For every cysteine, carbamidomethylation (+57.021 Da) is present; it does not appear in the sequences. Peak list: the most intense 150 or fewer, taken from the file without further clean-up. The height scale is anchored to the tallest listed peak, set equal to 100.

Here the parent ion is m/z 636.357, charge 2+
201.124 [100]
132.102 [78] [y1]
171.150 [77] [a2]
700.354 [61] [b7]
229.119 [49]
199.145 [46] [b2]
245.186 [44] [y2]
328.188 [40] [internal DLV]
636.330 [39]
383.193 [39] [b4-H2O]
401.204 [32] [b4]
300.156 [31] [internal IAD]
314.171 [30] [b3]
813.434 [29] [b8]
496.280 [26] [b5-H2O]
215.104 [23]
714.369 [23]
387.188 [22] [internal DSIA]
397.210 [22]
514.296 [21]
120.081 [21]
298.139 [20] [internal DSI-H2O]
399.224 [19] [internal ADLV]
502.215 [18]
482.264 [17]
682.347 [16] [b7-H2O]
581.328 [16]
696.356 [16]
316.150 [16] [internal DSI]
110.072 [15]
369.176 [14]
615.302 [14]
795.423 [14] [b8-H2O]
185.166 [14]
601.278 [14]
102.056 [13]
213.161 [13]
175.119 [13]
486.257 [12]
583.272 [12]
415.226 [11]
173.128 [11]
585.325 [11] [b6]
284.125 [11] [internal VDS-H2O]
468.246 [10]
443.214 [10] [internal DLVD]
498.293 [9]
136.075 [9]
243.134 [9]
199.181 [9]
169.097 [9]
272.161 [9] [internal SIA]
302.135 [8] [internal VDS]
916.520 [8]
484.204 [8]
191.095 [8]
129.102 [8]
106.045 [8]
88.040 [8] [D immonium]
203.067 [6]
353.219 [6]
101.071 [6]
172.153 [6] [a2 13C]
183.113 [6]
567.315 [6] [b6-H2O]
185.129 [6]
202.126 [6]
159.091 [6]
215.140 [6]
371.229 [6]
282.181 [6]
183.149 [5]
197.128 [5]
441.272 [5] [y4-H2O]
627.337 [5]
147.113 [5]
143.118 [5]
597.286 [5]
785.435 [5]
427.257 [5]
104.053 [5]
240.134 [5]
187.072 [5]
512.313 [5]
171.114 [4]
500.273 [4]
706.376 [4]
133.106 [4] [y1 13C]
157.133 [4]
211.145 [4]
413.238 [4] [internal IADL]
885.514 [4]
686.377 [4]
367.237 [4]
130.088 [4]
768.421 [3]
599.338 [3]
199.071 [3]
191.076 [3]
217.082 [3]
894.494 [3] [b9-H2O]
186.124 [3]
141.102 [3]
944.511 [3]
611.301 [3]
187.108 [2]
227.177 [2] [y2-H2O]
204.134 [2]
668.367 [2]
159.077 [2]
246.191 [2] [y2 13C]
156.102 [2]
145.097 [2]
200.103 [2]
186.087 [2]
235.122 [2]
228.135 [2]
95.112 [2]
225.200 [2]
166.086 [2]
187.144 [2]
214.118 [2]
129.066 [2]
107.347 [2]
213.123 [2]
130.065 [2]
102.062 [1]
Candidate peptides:
1) VVDSIADLVDLI, 0.99
Chemical formula: C57H98N12O20
Monoisotopic mass: 1270.7020 Da
Share of listed intensity explained: 47%
Backbone bonds with an ion: 8 of 11
Source protein: Ribonucleotide monophosphatase NagD (nagD, A0ABY3ZAY2)
Position in protein: 248-259
Precursor neutral mass: 1270.699 Da

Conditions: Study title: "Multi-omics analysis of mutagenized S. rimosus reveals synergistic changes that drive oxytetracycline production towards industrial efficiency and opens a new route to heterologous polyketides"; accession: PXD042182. The sample was prepared from Streptomyces rimosus subsp. rimosus. The sample: material: cells. The proteins had been digested by trypsin. Acquisition was done on Q Exactive HF. Fragments with a clear isotope pattern were recalculated as singly charged ions.